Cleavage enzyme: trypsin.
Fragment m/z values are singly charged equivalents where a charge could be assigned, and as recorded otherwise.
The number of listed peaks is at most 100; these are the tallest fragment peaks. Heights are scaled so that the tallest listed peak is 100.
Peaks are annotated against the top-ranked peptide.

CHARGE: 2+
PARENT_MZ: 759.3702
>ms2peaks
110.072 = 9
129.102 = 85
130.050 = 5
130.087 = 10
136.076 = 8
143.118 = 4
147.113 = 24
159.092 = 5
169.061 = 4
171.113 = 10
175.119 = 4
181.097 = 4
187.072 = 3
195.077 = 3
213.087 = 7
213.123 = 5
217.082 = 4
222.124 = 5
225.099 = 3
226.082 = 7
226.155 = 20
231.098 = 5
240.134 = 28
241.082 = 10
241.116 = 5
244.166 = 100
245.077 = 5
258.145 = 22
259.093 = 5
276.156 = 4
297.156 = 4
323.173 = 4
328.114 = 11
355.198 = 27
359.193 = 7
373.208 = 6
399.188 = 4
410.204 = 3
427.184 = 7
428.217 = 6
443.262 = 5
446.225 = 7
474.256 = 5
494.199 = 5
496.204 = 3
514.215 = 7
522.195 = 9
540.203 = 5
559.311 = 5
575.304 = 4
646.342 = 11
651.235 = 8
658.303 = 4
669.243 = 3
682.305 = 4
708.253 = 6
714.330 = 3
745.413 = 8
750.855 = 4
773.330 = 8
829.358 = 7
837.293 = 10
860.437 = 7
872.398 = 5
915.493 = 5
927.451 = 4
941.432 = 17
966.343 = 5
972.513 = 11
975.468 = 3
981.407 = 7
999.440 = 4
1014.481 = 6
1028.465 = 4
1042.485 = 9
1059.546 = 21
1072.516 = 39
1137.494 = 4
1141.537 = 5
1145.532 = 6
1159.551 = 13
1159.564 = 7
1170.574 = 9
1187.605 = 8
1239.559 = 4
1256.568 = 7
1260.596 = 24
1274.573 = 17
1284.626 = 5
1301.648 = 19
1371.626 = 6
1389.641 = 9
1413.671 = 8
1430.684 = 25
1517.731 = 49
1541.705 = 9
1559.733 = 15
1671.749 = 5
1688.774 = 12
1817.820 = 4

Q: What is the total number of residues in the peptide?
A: Length: 14 residues.

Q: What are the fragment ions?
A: y1-H2O 129.102, y1-NH3 130.087, y1 147.113, internal PD 213.087, y2-H2O 226.155, internal ET 231.098, b2-H2O 240.134, b2-NH3 241.116, y2 244.166, b2 258.145, internal PDD 328.114, y3-H2O 355.198, b3 359.193, y3 373.208, internal PDDV 427.184, b4-H2O 428.217, b4 446.225, internal PDDVS 514.215, y5 559.311, y6 646.342, b6 658.303, y7 745.413, parent-NH3++ 750.855, b7 773.330, y8 860.437, b8 872.398, y9 975.468, y10 1072.516, y11-H2O 1141.537, b11 1145.532, y11 1159.551, b12-H2O 1256.568, y12 1260.596, b12 1274.573, b13 1371.626, y13 1389.641, parent 1517.731

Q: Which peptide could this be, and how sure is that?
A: KETSPDDVSSVEPK (near certain, 99%)

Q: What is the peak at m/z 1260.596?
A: The annotation at m/z 1260.596 is y12, which stands for the last 12 residues (TSPDDVSSVEPK), charge 1+.

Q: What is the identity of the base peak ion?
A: m/z 244.166 is labelled y2, which refers to the last 2 residues (PK), charge 1+.

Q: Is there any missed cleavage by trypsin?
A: 1: after K1.